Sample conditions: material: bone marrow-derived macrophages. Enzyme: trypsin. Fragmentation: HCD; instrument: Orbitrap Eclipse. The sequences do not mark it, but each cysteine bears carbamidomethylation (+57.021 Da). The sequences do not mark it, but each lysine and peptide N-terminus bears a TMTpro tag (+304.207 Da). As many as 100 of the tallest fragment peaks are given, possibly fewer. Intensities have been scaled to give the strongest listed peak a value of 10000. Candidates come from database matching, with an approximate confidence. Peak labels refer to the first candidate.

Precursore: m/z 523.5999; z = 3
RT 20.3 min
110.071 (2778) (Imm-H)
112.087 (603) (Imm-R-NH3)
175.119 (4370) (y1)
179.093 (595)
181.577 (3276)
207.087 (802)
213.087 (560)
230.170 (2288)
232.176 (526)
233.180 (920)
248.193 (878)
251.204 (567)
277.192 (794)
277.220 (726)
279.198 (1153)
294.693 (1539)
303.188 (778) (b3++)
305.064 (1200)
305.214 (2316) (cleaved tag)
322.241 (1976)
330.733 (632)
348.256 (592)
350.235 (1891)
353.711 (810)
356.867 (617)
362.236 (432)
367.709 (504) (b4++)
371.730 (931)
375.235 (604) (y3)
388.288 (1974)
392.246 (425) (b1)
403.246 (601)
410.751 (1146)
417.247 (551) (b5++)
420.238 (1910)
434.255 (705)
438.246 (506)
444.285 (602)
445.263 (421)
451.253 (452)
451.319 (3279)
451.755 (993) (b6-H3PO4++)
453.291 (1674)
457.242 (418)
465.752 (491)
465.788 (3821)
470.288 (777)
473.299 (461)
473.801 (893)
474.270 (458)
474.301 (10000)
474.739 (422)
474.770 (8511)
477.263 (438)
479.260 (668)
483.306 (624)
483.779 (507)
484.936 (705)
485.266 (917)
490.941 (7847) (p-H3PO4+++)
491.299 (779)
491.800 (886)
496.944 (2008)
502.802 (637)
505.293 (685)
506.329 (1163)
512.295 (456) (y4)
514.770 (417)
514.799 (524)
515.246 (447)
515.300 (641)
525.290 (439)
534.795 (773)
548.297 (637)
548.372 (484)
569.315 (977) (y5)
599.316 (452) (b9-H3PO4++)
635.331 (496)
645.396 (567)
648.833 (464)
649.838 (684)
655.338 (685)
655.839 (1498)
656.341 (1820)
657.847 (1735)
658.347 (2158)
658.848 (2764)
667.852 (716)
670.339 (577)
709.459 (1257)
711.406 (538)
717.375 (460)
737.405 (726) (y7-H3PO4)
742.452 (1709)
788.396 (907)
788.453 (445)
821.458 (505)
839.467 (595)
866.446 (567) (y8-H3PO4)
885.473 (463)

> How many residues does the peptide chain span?
Peptide length = 11 residues.

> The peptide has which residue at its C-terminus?
Residue: arginine (R).

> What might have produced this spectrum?
SGREVS(+79.97)GHTVR, 99%

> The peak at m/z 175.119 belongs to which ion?
The ion y1 gives the peak at m/z 175.119; it corresponds to the last residue (R), charge 1+.

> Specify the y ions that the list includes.
y1, y3, y4 and y5.